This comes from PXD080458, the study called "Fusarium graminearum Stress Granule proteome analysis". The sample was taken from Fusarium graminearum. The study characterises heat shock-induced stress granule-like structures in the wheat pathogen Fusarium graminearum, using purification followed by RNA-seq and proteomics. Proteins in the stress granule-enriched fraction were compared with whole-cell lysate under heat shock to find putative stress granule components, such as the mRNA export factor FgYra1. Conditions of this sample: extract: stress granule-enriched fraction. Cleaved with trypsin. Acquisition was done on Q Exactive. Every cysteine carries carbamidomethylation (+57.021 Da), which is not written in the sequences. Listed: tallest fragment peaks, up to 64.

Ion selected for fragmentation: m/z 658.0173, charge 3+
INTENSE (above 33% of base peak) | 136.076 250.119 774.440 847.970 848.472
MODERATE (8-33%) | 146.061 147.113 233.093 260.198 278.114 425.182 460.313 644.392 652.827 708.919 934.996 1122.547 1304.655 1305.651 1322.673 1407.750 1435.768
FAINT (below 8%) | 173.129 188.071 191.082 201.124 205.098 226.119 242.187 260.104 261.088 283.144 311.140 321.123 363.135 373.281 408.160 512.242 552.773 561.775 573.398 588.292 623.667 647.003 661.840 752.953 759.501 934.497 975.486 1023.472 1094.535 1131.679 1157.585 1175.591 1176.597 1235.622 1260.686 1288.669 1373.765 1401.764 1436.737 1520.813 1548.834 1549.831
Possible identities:
1. NYFMERPQFSVLSILK	99%
PTMs: none; Chemical formula: C92H142N22O24S; Calculated monoisotopic mass: 1971.0288 Da; Error: +0.6 ppm; Bond coverage: 11 of 15; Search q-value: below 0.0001; From protein: ER membrane protein complex subunit 7 beta-sandwich domain-containing protein (FUG_LOCUS580694, A0A2H3GCT7); Residues: 142-157; Residues the ladder does not order: N1-Y2, P7-F9, S10-V11
Labelled peaks: [(136.08, "immonium Y"), (147.11, "y1"), (173.13, "LS-CO internal"), (201.12, "LS internal"), (226.12, "PQ internal"), (242.19, "y2-H2O"), (250.12, "a2"), (260.10, "b2-H2O"), (260.20, "y2"), (261.09, "b2-NH3"), (278.11, "b2"), (283.14, "YF-CO internal"), (311.14, "YF internal"), (373.28, "y3"), (408.16, "b3-NH3"), (425.18, "b3"), (460.31, "y4"), (573.40, "y5"), (644.39, "y11++"), (708.92, "y12++"), (759.50, "y7"), (774.44, "y13++"), (847.97, "y14++"), (848.47, "y14++ isotope"), (1131.68, "y10")]